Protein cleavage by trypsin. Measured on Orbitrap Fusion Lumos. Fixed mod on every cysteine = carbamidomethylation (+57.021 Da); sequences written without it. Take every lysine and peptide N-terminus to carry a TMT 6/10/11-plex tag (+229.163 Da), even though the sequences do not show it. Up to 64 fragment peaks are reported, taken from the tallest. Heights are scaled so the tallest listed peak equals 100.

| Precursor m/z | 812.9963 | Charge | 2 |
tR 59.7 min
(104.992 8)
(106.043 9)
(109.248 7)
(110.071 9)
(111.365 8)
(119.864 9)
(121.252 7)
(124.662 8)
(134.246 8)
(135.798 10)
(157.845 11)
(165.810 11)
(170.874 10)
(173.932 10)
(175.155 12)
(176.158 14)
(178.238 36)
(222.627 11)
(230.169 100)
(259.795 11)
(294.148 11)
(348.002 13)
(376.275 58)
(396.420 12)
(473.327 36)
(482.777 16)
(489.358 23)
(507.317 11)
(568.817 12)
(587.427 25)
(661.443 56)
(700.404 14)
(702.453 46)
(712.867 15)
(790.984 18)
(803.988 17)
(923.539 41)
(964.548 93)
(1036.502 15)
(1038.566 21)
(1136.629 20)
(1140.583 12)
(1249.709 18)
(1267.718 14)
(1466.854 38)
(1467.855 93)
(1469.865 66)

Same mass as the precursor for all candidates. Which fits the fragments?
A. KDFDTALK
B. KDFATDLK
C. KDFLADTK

KDFDTALK, candidate A. Matched fragment ions of the b and y series: 12 for A, 9 for B and 6 for C.

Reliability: 0.98
Matched peaks:
- intact tag, 230.169
- y1, 376.275
- b4²⁺, 482.777
- y2, 489.358
- b6²⁺, 568.817
- b1, 587.427
- y4, 661.443
- b2, 702.453
- parent-H2O²⁺, 803.988
- y6, 923.539
- b4, 964.548
- y7, 1038.566
- b6, 1136.629
- b7, 1249.709